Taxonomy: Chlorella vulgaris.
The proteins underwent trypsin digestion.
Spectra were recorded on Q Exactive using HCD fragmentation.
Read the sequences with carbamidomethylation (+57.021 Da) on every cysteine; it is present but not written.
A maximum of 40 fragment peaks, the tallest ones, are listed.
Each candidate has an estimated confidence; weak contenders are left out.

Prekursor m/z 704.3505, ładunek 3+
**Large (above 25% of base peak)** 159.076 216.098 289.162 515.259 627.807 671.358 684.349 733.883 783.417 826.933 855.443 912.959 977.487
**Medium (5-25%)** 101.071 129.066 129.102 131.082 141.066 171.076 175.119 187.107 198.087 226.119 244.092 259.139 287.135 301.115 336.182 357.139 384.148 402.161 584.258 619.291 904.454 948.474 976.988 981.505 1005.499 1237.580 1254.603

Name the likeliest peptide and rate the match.
TGGADGSVVLPEELDRPENR
Chance of being right: 99%

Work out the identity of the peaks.
y1 = 175.12, y2 = 289.16, y4 = 515.26, y5 = 671.36, y5 2+ = 336.18, y10 = 1254.60, y10 2+ = 627.81, y11 2+ = 684.35, y12 2+ = 733.88, y13 2+ = 783.42, y14 2+ = 826.93, y15 2+ = 855.44, y16 2+ = 912.96, y17 2+ = 948.47, y18 2+ = 976.99, y19 2+ = 1005.50, b2 = 159.08, b3 = 216.10, b4 = 287.14, b5 = 402.16, y10-NH3 = 1237.58, y10-NH3 2+ = 619.29, b2-H2O = 141.07, b3-H2O = 198.09, b5-H2O = 384.15, a2 = 131.08, a4 = 259.14, internal-GA-CO = 101.07, internal-GA = 129.07, internal-SV = 187.11, internal-EN = 244.09, internal-GGAD = 301.12, internal-PEELD = 584.26, y18 2+ isotope = 977.49